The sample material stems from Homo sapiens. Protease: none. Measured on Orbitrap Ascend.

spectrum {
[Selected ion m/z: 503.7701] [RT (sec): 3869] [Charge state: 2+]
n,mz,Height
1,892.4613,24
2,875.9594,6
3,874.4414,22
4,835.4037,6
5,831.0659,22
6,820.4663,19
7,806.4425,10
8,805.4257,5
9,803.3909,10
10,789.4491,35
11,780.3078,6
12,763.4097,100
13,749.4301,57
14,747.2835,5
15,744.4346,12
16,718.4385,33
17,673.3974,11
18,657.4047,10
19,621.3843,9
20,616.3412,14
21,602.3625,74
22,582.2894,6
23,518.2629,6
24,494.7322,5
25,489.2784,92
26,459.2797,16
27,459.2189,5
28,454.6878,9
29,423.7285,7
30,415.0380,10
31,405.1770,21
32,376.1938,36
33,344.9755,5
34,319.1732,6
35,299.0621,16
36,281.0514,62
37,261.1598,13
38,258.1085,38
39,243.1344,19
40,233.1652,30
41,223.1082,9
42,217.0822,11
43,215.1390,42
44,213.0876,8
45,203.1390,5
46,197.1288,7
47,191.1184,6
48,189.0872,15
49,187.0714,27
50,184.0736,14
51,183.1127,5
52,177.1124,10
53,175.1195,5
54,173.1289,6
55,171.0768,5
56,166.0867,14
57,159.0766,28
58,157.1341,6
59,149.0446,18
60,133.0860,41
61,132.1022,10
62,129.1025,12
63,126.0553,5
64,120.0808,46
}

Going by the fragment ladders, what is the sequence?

Precursor m/z = 503.7701, charge = 2+, neutral mass = 1005.526 Da.

y series read C-terminus first; origin at water plus a proton (19.018):
y1 175.1195: +156.1017 = R
y3 319.1732: +144.0537 = a gap, perhaps G + S
y4 376.1938: +57.0206 = G
y5 489.2784: +113.0846 = L/I
y6 602.3625: +113.0841 = L/I
y7 749.4301: +147.0676 = F
y8 820.4663: +71.0362 = A
From the last y ion to the whole peptide (MH+): 186.07 = a gap, perhaps W, or A + D, or E + G

b series read N-terminus first; origin at a proton (1.007):
b(n) 187.0714: +186.0641 = a gap, perhaps W, or A + D, or E + G
b(n) 258.1085: +71.0371 = A
b(n) 405.1770: +147.0685 = F
b(n) 518.2629: +113.0859 = L/I

From these steps alone: <gap 186.0641>AFLLG<gap 144.0537>R. Read L as L or I.

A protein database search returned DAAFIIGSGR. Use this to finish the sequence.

The gap of 186.0641 is DA, calculated 186.064.
The gap of 144.0537 is SG, calculated 144.053.
Whole peptide: calculated 1005.524 Da, measured 1005.526.

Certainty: firm
What each peak is:
175.1195 y(1)
319.1732 y(3)
376.1938 y(4)
489.2784 y(5)
602.3625 y(6)
749.4301 y(7)
820.4663 y(8)
187.0714 b(2)
258.1085 b(3)
405.1770 b(4)
518.2629 b(5)
159.0766 a(2)
120.0808 Imm-F